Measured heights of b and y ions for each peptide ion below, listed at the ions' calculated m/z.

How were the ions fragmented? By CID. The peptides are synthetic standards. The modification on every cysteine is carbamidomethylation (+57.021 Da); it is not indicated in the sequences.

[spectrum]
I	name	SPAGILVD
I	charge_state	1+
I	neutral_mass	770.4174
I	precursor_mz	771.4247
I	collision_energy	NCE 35
m/e	INTENSITY [%]	assignment
313.151	4.0	b4+
426.235	31.0	b5+
516.303	1.0	y5+
539.319	57.0	b6+
587.340	2.0	y6+
638.387	100.0	b7+
684.393	1.0	y7+

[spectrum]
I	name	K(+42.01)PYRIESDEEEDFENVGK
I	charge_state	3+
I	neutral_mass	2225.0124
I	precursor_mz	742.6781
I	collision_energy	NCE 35
m/e	INTENSITY [%]	assignment
268.166	5.0	b2+
294.169	3.0	b4++
303.203	10.0	y3+
347.182	4.0	y6++
350.711	1.0	b5++
404.695	1.0	y7++
415.232	17.0	b6++
417.246	33.0	y4+
431.229	10.0	b3+
458.748	13.0	b7++
469.217	3.0	y8++
516.261	69.0	b8++
533.738	4.0	y9++
546.288	29.0	y5+
580.783	35.0	b9++
587.330	11.0	b4+
598.259	11.0	y10++
645.304	100.0	b10++
655.773	9.0	y11++
693.357	45.0	y6+
699.289	10.0	y12++
700.414	20.0	b5+
709.825	75.0	b11++
763.810	5.0	y13++
767.339	61.0	b12++
808.384	70.0	y7+
820.352	4.0	y14++
829.457	32.0	b6+
840.873	11.0	b13++
898.403	33.0	y15++
905.394	35.0	b14++
916.489	10.0	b7+
937.426	72.0	y8+
962.416	34.0	b15++
979.934	26.0	y16++
1011.950	36.0	b16++
1028.461	39.0	y17++
1031.516	30.0	b8+
1040.461	38.0	b17++
1066.469	36.0	y9+
1160.558	21.0	b9+
1195.511	10.0	y10+
1289.601	10.0	b10+
1310.538	5.0	y11+
1397.570	8.0	y12+
1418.643	1.0	b11+
1533.670	1.0	b12+
1639.697	2.0	y14+

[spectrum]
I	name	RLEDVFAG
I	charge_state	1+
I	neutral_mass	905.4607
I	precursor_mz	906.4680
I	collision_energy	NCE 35
m/e	INTENSITY [%]	assignment
270.192	2.0	b2+
399.235	16.0	b3+
514.262	100.0	b4+
613.330	11.0	b5+
760.399	12.0	b6+
831.436	14.0	b7+

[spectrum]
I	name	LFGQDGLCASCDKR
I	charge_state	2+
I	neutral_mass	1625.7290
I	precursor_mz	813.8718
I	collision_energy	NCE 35
m/e	INTENSITY [%]	assignment
261.160	5.0	b2+
303.214	38.0	y2+
318.181	2.0	b3+
418.241	3.0	y3+
446.240	3.0	b4+
448.689	2.0	y7++
505.231	3.0	y8++
533.742	11.0	y9++
561.267	24.0	b5+
578.271	8.0	y4+
591.255	6.0	y10++
618.288	3.0	b6+
655.285	4.0	y11++
665.304	26.0	y5+
683.796	84.0	y12++
726.816	4.0	b13++
731.372	6.0	b7+
736.341	33.0	y6+
757.330	32.0	y13++
891.403	3.0	b8+
896.371	60.0	y7+
962.440	3.0	b9+
1009.455	10.0	y8+
1049.472	5.0	b10+
1066.477	100.0	y9+
1181.504	30.0	y10+
1209.503	2.0	b11+
1309.562	2.0	y11+
1324.530	33.0	b12+
1366.584	12.0	y12+
1452.625	5.0	b13+

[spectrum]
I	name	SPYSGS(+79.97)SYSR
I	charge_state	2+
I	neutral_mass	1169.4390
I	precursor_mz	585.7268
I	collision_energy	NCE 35
m/e	INTENSITY [%]	assignment
175.119	12.0	y1+
185.092	11.0	b2+
262.151	9.0	y2+
340.126	1.0	y5++
348.155	25.0	b3+
368.637	6.0	y6++
412.153	8.0	y7++
425.214	26.0	y3+
435.187	49.0	b4+
492.209	22.0	b5+
493.684	100.0	y8++
512.246	11.0	y4+
542.211	30.0	y9++
659.207	4.0	b6+
679.245	8.0	y5+
736.266	55.0	y6+
746.239	20.0	b7+
823.298	69.0	y7+
909.303	5.0	b8+
986.362	27.0	y8+
996.335	6.0	b9+
1083.414	1.0	y9+

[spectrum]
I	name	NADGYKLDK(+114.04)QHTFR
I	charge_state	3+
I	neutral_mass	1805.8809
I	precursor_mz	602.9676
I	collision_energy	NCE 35
m/e	INTENSITY [%]	assignment
186.087	5.0	b2+
280.651	2.0	y4++
301.114	4.0	b3+
322.187	3.0	y2+
344.680	1.0	y5++
358.136	1.0	b4+
423.235	9.0	y3+
465.749	28.0	y6++
521.199	3.0	b5+
523.262	11.0	y7++
560.294	19.0	y4+
579.804	25.0	y8++
643.852	18.0	y9++
688.353	6.0	y5+
692.834	6.0	b11++
725.383	9.0	y10++
743.358	4.0	b12++
753.894	58.0	y11++
762.378	2.0	b7+
811.408	100.0	y12++
816.892	3.0	b13++
846.926	16.0	y13++
877.405	7.0	b8+
930.490	4.0	y6+
1045.517	3.0	y7+